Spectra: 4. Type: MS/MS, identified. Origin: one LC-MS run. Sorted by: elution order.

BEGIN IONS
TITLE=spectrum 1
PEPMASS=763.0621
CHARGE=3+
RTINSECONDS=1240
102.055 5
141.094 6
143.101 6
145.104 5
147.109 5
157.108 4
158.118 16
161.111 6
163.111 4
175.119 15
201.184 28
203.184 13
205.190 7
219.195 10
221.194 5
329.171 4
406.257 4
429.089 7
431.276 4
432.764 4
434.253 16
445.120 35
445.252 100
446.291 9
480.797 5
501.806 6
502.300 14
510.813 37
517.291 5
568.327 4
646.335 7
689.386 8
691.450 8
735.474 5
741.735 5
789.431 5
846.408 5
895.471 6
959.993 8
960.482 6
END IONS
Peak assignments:
175.119  y1 +R
735.474  y3 +K[iTRAQ8plex]Q
446.291  y4++ +R
510.813  y5++ +E
568.327  y6++ +D
689.386  y8++ +LE
789.431  y10++ +AE
434.253  b1 +[iTRAQ8plex]-E
157.108  y1-H2O
501.806  y5-H2O++
502.300  y5-NH3++
517.291  b2-CH4SO
646.335  b3-CH4SO
846.408  b5-CH4SO
406.257  a1
741.735  prec-CH4SO+++
102.055  imm. E
Match: [iTRAQ8plex]-EM[Oxidation]EAELEDERK[iTRAQ8plex]QR
Chance of being right: 99%
Elemental formula: C80[13C]14H159N27[15N]2O34S | Calculated monoisotopic mass: 2286.1735 Da | Neutral mass: 2286.164 Da | Residues the ladder does not order: M2-E3, A4-E5, L6-E7, K11-Q12

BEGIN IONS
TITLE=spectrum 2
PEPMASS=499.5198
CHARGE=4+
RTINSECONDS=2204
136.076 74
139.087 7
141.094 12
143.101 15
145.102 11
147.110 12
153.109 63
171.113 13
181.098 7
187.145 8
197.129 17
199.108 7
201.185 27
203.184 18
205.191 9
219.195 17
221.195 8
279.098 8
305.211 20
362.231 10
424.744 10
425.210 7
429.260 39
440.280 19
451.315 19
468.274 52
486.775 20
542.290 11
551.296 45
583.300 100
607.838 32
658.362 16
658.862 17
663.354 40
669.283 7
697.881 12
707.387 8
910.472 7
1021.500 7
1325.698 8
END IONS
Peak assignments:
451.315  y1 +K[iTRAQ8plex]
429.260  y4++ +SYR
486.775  y5++ +D
551.296  y6++ +E
607.838  y7++ +I
658.362  y8++ +T
468.274  b1 +[iTRAQ8plex]-Y
583.300  b2 +D
542.290  y6-H2O++
697.881  y9-H2O++
440.280  a1
171.113  PT-CO internal
181.098  PT-H2O internal
199.108  PT internal
136.076  imm. Y
305.211  tag ion
658.862  y8++ 13C
Match: [iTRAQ8plex]-YDPTIEDSYRK[iTRAQ8plex]
Chance of being right: 99%
Elemental formula: C75[13C]14H139N21[15N]2O28 | Calculated monoisotopic mass: 1994.0570 Da | Neutral mass: 1994.050 Da | Residues the ladder does not order: S8-R10

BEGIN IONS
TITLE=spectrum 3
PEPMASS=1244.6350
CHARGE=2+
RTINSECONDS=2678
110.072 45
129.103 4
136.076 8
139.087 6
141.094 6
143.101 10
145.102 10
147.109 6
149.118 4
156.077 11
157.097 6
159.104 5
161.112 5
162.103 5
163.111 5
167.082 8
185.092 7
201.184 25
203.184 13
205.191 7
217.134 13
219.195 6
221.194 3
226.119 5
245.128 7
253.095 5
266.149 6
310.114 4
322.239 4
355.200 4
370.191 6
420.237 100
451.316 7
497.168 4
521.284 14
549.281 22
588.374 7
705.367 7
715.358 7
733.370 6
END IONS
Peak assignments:
451.316  y1 +K[iTRAQ8plex]
588.374  y2 +H
420.237  b1 +[iTRAQ8plex]-D
549.281  b2 +E
733.370  b4 +PS
715.358  b4-H2O
521.284  a2
705.367  a4
157.097  PS-CO internal
167.082  PS-H2O internal
185.092  PS internal
217.134  PF-CO internal
245.128  PF internal
253.095  DH internal
310.114  GDH internal
355.200  PSVA internal
110.072  imm. H
136.076  imm. Y
Match: [iTRAQ8plex]-DEPSVAAM[Oxidation]VYPFTGDHK[iTRAQ8plex]
Chance of being right: 90%
Elemental formula: C97[13C]14H170N26[15N]2O34S | Calculated monoisotopic mass: 2487.2565 Da | Neutral mass: 2487.255 Da | Residues the ladder does not order: P3-S4, V5-D15

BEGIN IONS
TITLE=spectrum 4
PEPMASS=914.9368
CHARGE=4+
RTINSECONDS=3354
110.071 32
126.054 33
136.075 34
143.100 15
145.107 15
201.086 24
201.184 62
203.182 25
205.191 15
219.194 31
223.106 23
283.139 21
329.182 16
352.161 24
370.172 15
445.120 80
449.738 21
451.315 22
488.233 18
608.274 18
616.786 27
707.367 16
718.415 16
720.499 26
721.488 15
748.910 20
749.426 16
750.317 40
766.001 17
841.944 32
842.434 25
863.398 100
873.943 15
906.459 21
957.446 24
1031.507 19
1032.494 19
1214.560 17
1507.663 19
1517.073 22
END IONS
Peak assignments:
451.315  y1 +K[iTRAQ8plex]
720.499  y3 +LR
707.367  y9++
873.943  y12++ +GEF
750.317  b7
863.398  b8 +L
1031.507  b10 +PA
616.786  b12++ +NS
841.944  y12-CH4SO++
1214.560  b12-H2O
608.274  b12-NH3++
283.139  PAN internal
370.172  PANS internal
110.071  imm. H
136.075  imm. Y
842.434  y12-CH4SO++ 13C
1032.494  b10 13C
Match: [Acetyl]-TNPSGHNLPANSVAESYEGEFGC[Carbamidomethyl]TLM[Oxidation]DLRK[iTRAQ8plex]
Chance of being right: 90%
Elemental formula: C148[13C]7H242N43[15N]O54S2 | Calculated monoisotopic mass: 3655.7190 Da | Neutral mass: 3655.718 Da | Residues the ladder does not order: T1-N7, P9-A10, N11-S12, V13-E18, G19-F21, G22-D27, L28-R29

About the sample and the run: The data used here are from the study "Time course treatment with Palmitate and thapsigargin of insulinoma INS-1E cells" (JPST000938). Species sampled: Rattus rattus. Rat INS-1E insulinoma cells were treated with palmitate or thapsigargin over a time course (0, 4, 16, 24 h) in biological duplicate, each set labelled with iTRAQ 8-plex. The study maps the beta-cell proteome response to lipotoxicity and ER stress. Recorded for this sample: material: INS-1E insulinoma cells; strain: INS-1E. The sample was digested using trypsin. MS2 spectra: HCD, acquired on LTQ Orbitrap Velos.